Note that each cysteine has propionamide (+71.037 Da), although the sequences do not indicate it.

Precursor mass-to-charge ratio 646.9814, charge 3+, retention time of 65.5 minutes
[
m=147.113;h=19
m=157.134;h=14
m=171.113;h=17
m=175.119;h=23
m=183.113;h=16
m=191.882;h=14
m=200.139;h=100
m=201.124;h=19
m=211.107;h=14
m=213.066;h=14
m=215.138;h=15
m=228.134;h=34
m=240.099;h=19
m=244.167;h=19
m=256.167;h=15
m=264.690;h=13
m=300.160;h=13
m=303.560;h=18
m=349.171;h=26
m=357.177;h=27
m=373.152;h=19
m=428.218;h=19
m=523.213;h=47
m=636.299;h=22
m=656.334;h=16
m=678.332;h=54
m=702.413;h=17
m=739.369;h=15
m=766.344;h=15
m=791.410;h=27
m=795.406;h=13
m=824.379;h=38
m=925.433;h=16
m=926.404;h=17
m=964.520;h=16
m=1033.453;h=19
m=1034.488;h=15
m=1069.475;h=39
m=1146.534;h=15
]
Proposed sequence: NLEAVETLGSTSTICSDK
ID confidence: confident
Next best: -
Precursor mass error: -1.5 ppm; Explained intensity: 52%; Cleavages seen: 11 of 17; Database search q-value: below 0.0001; Precursor neutral mass: 1937.922 Da; Order taken from the database: N1-L2, V5-E6, T7-L8, G9-S10, S12-T13, S16-D17
Matched peaks:
[
m=147.113;h=19 <y1>
m=157.134;h=14 <unknown>
m=171.113;h=17 <internal AV>
m=175.119;h=23 <unknown>
m=183.113;h=16 <unknown>
m=191.882;h=14 <unknown>
m=200.139;h=100 <a2>
m=201.124;h=19 <unknown>
m=211.107;h=14 <b2-NH3>
m=213.066;h=14 <unknown>
m=215.138;h=15 <internal TL>
m=228.134;h=34 <b2>
m=240.099;h=19 <unknown>
m=244.167;h=19 <unknown>
m=256.167;h=15 <unknown>
m=264.690;h=13 <unknown>
m=300.160;h=13 <unknown>
m=303.560;h=18 <unknown>
m=349.171;h=26 <y3>
m=357.177;h=27 <b3>
m=373.152;h=19 <unknown>
m=428.218;h=19 <b4>
m=523.213;h=47 <y4>
m=636.299;h=22 <y5>
m=656.334;h=16 <b6>
m=678.332;h=54 <unknown>
m=702.413;h=17 <unknown>
m=739.369;h=15 <b7-H2O>
m=766.344;h=15 <unknown>
m=791.410;h=27 <unknown>
m=795.406;h=13 <unknown>
m=824.379;h=38 <y7>
m=925.433;h=16 <y8>
m=926.404;h=17 <unknown>
m=964.520;h=16 <unknown>
m=1033.453;h=19 <unknown>
m=1034.488;h=15 <unknown>
m=1069.475;h=39 <y10>
m=1146.534;h=15 <unknown>
]

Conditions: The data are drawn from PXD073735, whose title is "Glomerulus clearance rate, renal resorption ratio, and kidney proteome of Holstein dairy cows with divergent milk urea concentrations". Sample source (organism): Bos taurus. Conditions of this sample: strain: German Holstein; material: kidney cortex and medulla; medium: total mixed ration, 15% crude protein. Protease: trypsin. Mass spectrometer: Q Exactive HF.